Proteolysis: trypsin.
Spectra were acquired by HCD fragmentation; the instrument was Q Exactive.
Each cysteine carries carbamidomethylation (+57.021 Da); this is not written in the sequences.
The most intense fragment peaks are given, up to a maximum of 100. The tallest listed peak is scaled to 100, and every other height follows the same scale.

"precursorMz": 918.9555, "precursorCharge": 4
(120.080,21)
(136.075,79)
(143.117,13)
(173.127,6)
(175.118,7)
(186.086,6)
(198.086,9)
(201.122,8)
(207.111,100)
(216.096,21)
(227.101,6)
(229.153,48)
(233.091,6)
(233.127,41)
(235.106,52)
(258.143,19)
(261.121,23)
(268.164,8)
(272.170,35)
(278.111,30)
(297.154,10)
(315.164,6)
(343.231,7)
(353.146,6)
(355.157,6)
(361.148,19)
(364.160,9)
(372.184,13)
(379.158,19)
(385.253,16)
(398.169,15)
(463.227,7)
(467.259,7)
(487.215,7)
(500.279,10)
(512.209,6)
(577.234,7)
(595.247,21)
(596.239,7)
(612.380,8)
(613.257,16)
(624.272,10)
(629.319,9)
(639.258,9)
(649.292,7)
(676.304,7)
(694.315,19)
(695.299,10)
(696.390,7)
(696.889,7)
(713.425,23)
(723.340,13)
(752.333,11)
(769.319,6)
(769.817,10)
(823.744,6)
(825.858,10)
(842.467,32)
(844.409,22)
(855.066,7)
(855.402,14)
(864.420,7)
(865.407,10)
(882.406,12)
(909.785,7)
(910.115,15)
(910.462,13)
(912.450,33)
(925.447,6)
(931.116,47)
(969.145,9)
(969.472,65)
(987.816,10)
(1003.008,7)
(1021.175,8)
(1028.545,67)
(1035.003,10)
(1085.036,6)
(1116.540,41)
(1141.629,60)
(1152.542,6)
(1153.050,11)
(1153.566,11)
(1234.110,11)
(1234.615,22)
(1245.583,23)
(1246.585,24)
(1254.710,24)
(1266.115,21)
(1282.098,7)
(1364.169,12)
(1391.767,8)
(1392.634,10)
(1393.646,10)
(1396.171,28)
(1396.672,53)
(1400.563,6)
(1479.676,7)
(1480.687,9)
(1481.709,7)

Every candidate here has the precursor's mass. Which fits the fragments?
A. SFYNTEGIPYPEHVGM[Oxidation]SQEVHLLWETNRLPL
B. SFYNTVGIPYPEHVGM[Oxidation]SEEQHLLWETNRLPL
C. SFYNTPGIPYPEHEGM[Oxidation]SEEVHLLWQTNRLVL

SFYNTVGIPYPEHVGM[Oxidation]SEEQHLLWETNRLPL, listed as B. Match counts for b and y ions: 15 for A, 20 for B and 6 for C.

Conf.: firm, 99%
Annotation: 229.153: y2 | 612.380: y5 | 713.425: y6 | 842.467: y7 | 1028.545: y8 | 1141.629: y9 | 1254.710: y10 | 1391.767: y11 | 696.390: y11++ | 1035.003: y17++ | 1266.115: y21++ | 844.409: y21+++ | 1396.171: y23++ | 931.116: y23+++ | 987.816: y25+++ | 235.106: b2 | 398.169: b3 | 512.209: b4 | 613.257: b5 | 882.406: b23+++ | 1003.008: y17-CH4SO++ | 1234.110: y21-CH4SO++ | 1364.169: y23-CH4SO++ | 595.247: b5-H2O | 694.315: b6-H2O | 695.299: b6-NH3 | 864.420: b8-H2O | 865.407: b8-NH3 | 207.111: a2 | 173.127: TV-CO internal | 198.086: NT-H2O internal | 201.122: TV internal | 216.096: NT internal | 227.101: PE internal | 233.127: PY-CO internal | 258.143: TVG internal | 261.121: PY internal | 268.164: GIP internal | 278.111: YN internal | 297.154: NTV-H2O internal | 315.164: NTV internal | 361.148: YNT-H2O internal | 364.160: PEH internal | 372.184: NTVG internal | 379.158: YNT internal | 463.227: PEHV internal | 487.215: PYPE internal | 624.272: PYPEH internal | 723.340: PYPEHV internal | 120.080: imm(F) | 136.075: imm(Y) | 696.889: y11++ 13C | 1234.615: y21-CH4SO++ 13C | 1396.672: y23++ 13C